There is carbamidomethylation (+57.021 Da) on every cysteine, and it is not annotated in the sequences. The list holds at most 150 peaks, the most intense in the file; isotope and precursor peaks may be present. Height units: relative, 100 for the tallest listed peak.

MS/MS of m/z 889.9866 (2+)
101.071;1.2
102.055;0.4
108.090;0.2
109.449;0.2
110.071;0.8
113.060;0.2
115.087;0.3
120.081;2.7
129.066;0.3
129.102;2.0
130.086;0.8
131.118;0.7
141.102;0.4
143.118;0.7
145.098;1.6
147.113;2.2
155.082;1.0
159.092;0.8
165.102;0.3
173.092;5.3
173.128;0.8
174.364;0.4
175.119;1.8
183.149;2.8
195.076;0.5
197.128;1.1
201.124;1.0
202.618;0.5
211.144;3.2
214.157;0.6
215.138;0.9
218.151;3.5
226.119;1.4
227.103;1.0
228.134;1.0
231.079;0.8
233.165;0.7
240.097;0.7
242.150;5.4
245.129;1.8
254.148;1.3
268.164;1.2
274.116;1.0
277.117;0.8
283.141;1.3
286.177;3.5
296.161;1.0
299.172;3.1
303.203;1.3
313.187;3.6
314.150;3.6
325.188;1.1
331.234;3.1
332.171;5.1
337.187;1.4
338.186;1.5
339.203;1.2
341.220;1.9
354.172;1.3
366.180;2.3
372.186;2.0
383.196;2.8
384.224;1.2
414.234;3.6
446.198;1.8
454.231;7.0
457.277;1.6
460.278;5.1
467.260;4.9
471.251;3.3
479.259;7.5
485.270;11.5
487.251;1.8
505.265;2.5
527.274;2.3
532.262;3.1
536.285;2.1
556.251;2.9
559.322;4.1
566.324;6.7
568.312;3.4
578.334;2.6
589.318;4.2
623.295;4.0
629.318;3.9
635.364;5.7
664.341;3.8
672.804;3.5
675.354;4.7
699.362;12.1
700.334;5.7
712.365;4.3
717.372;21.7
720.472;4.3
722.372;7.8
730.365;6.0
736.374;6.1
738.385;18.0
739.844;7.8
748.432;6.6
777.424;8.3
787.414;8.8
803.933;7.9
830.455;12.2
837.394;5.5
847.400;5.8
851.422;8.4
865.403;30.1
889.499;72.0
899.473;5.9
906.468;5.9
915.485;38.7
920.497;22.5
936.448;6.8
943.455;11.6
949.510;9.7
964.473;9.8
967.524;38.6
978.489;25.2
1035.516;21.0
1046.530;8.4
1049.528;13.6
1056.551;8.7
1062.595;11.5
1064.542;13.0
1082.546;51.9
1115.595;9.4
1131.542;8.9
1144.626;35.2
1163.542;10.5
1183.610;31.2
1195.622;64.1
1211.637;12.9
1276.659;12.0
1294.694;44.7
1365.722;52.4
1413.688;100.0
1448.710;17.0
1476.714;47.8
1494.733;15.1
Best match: TALQAVIDHIQEELAK
Estimated confidence: high
Modifications: none; Theoretical neutral mass: 1777.9574 Da; Explained intensity: 37%; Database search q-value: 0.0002; From protein: ABC transporter domain-containing protein (PPAR00522_LOCUS490, A0A7S0UP19); Observed mass: 1777.959 Da
Fragment assignments: 101.071 -> immonium Q, 102.055 -> immonium E, 110.071 -> immonium H, 129.102 -> y(1)-18, 130.086 -> y(1)-17, 145.098 -> a(2), 147.113 -> y(1), 155.082 -> b(2)-18, 173.092 -> b(2), 201.124 -> y(2)-17, 218.151 -> y(2), 268.164 -> b(3)-18, 286.177 -> b(3), 299.172 -> internal QAV, 313.187 -> internal ALQ, 331.234 -> y(3), 384.224 -> internal ALQA, 414.234 -> b(4), 457.277 -> a(5), 460.278 -> y(4), 467.260 -> b(5)-18, 479.259 -> internal IDHI, 485.270 -> b(5), 566.324 -> b(6)-18, 589.318 -> y(5), 699.362 -> y(6)-18, 717.372 -> y(6), 738.385 -> y(13)-18^2, 803.933 -> y(14)^2, 830.455 -> y(7), 949.510 -> b(9), 967.524 -> y(8), 1062.595 -> b(10), 1064.542 -> y(9)-18, 1082.546 -> y(9), 1195.622 -> y(10), 1294.694 -> y(11), 1365.722 -> y(12), 1448.710 -> b(13)

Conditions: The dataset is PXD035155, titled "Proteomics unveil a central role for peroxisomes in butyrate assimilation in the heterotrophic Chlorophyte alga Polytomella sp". Organism of origin: Polytomella sp. SAG 198.80. Sample details: strain: SAG 198.80; material: cells; medium: HBP medium with butyrate (1 gC/L); time: exponential growth phase. Cleaved with trypsin. Tandem mass spectra were obtained on Q Exactive HF.